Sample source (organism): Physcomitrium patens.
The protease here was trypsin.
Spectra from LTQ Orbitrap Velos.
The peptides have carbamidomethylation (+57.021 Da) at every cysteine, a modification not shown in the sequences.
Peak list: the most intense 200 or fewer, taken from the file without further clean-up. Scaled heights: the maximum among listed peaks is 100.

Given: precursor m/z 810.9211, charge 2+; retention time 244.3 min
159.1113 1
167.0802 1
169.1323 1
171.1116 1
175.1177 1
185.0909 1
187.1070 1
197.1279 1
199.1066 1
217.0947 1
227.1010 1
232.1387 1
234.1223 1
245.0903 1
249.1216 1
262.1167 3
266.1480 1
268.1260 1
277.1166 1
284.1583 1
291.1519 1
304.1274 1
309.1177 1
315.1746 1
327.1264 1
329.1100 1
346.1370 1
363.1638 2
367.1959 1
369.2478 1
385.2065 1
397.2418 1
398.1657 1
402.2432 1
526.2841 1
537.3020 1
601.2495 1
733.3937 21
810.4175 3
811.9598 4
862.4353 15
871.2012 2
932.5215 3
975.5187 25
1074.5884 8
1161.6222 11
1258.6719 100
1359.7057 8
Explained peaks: 175.1177 -> y1 +R, 232.1387 -> y2 +G, 402.2432 -> y4 +GI, 733.3937 -> y7 +PSF, 862.4353 -> y8 +E, 975.5187 -> y9 +I, 1074.5884 -> y10 +V, 1161.6222 -> y11 +S, 1258.6719 -> y12 +P, 1359.7057 -> y13 +T, 262.1167 -> b2 +NF, 363.1638 -> b3 +T, 245.0903 -> b2-NH3, 346.1370 -> b3-NH3, 234.1223 -> a2, 159.1113 -> internal SV-CO, 167.0802 -> internal PS-H2O, 171.1116 -> internal GI, 185.0909 -> internal PS, 187.1070 -> internal SV, 199.1066 -> internal TP, 227.1010 -> internal EP, 249.1216 -> internal FT, 266.1480 -> internal PSV-H2O, 284.1583 -> internal PSV, 385.2065 -> internal TPSV, 397.2418 -> internal PSVI, 526.2841 -> internal PSVIE
Top hit: NFTPSVIEPSFGIGR
Estimated probability: 99%
Modified residues: none | Chemical formula: C74H113N19O22 | Precursor mass error: -1.9 ppm | Intensity explained: 92% | Cleavages seen: 10 of 14 | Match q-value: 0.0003 | Source protein: glycine--tRNA ligase (LOC112283856, A0A2K1KE97) | Order taken from the database: N1-F2, P9-F11, G12-I13